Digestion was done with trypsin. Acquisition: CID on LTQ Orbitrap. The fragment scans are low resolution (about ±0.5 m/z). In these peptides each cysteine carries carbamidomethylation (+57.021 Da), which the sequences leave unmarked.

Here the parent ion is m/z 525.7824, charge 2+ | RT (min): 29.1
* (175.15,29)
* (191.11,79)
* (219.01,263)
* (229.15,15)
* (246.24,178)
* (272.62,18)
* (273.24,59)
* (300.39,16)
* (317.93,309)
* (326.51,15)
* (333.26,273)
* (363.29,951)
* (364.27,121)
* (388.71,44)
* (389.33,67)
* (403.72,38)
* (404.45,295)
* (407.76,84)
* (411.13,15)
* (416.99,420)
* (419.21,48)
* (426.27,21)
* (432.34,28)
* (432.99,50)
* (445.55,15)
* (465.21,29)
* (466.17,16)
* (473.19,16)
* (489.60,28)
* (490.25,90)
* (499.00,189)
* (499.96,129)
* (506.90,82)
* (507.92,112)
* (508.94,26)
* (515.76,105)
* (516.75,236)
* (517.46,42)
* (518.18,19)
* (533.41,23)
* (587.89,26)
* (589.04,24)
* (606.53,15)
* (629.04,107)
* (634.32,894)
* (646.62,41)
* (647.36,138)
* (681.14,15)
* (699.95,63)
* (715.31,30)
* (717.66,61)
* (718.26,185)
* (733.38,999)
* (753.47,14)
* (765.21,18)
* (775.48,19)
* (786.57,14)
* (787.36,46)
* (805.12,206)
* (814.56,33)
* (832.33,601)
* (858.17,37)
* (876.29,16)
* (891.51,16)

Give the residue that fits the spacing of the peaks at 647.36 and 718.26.
That is a gap of 70.90, so it matches alanine (A) (residue mass 71.04).

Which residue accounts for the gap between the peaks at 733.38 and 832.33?
That is a gap of 98.95, so it matches valine (V) (residue mass 99.07).

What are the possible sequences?
AFVVTEASAR (confidence 99%)

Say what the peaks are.
175.15 = y1+, 246.24 = y2+, 333.26 = y3+, 404.45 = y4+, 533.41 = y5+, 634.32 = y6+, 733.38 = y7+, 832.33 = y8+, 219.01 = b2+, 647.36 = b6+, 718.26 = b7+, 805.12 = b8+, 715.31 = y7-H2O+, 407.76 = y8-H2O++, 787.36 = b8-H2O+, 191.11 = a2+, 389.33 = a4+, 317.93 = y6++ or b3+, 416.99 = y8++ or b4+, 490.25 = y9++ or a5+, 516.75 = prec-H2O++

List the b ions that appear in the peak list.
b2, b6, b7 and b8.

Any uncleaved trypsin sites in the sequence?
Zero.

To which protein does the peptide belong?
SKP1-like protein (OJ1339_F05.112, A3BMD3), residues 34 to 43.